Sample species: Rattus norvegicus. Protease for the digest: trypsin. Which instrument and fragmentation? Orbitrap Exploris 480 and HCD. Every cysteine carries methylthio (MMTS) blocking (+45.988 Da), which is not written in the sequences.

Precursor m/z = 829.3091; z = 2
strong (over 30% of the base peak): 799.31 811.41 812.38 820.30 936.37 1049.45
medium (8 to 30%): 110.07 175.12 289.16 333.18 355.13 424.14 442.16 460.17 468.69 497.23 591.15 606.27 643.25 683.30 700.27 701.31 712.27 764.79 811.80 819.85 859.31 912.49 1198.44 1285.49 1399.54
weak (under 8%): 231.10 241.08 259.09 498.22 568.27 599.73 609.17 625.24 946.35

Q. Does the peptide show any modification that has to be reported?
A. None.

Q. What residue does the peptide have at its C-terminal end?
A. Arginine, i.e. R.

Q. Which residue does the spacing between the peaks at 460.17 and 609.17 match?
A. The difference is 149.00, which corresponds to cysteine (C) with methylthio (MMTS) blocking, residue mass 149.00.

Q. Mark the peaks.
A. 175.12 y(1)+ +R; 625.24 y(5)+; 712.27 y(6)+ +S; 799.31 y(7)+ +S; 936.37 y(8)+ +H; 468.69 y(8)++; 1049.45 y(9)+ +I; 1198.44 y(10)+ +C; 599.73 y(10)++; 1285.49 y(11)+ +S; 643.25 y(11)++; 1399.54 y(12)+ +N; 700.27 y(12)++; 764.79 y(13)++ +E; 259.09 b(2)+ +EE; 460.17 b(4)+ +NS; 609.17 b(5)+ +C; 859.31 b(7)+ +IH; 946.35 b(8)+ +S; 241.08 b(2)-H2O+; 355.13 b(3)-H2O+; 442.16 b(4)-H2O+; 591.15 b(5)-H2O+; 231.10 a(2)+; 820.30 parent-H2O++; 110.07 immonium H

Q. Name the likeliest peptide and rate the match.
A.
- EENSCIHSSCTAER [secure, 99%]

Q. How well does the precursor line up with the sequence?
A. Taking 829.3073 as the calculated m/z, the error equals +2.2 ppm.